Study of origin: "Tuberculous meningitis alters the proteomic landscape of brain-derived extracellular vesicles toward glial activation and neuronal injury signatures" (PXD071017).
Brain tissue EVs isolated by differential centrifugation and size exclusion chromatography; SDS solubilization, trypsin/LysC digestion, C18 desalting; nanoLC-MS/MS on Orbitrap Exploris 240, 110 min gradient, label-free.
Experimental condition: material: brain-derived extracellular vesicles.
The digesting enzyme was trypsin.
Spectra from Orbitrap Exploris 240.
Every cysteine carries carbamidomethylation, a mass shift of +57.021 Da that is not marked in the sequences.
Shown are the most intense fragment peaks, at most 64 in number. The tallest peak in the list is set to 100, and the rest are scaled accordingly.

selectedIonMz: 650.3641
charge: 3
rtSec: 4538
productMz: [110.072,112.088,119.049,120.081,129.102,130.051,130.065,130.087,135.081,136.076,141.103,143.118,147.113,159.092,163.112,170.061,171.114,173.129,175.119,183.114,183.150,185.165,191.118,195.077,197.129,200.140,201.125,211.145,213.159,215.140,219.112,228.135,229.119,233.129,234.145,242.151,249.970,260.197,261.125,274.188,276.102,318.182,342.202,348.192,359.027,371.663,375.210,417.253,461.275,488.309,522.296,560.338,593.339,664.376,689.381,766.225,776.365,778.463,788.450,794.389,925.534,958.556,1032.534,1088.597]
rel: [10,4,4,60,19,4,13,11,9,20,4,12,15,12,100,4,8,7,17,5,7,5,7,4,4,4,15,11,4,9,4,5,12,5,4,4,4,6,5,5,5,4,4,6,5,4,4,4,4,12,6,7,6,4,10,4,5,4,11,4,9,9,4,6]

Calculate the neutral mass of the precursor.
1948.070 Da, obtained as 3 × (m/z − 1.00728).

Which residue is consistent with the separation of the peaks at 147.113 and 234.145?
The difference is 87.032, which corresponds to serine (S), residue mass 87.032.

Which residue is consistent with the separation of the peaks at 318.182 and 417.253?
The spacing of 99.071 matches valine (V), whose residue mass is 99.068.

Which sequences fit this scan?
FGLVFDNVVGIVEVINSK (99%)

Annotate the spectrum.
immonium F	120.081
y1-H2O+	129.102
y1+	147.113
y7+	788.450
y1-NH3+	130.087
y6+	689.381
y9+	958.556
y5+	560.338
y3+	348.192
b7-NH3+	776.365
b3+	318.182
y2+	234.145
y4+	461.275
b4+	417.253
internal IVE	342.202

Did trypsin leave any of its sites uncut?
Count: 0.

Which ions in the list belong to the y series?
y1, y2, y3, y4, y5, y6, y7 and y9.